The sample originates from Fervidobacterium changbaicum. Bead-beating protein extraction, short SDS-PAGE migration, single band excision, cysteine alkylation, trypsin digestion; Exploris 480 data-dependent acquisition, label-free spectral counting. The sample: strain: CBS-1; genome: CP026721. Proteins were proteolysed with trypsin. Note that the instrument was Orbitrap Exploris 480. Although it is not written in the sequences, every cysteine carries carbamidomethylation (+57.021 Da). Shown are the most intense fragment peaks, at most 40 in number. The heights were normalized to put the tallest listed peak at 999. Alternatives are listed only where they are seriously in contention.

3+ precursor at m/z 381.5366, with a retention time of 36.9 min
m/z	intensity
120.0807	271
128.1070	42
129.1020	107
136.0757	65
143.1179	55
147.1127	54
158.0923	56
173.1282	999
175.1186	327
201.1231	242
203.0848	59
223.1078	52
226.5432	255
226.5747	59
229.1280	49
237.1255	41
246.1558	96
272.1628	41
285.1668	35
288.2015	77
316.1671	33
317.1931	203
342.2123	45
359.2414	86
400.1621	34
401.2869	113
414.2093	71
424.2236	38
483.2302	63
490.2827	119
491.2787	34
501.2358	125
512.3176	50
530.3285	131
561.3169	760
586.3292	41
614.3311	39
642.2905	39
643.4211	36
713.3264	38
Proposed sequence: IEHFDAIAAR 0.99
PTMs: none; Elemental formula: C51H79N15O15; Monoisotopic mass: 1141.5880 Da; Precursor mass error: -0.0 ppm; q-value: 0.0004; From protein: Probable butyrate kinase (buk, A0ABX5QPS0); Protein's organism: Fervidobacterium changbaicum; Stretches of unproven order: I1-D5
What each peak is:
mz,ion
175.1186,y1
120.0807,Imm-F
317.1931,y3
246.1558,y2
158.0923,y1-17
229.1280,y2-17
642.2905,b5
713.3264,b6
400.1621,int. HFD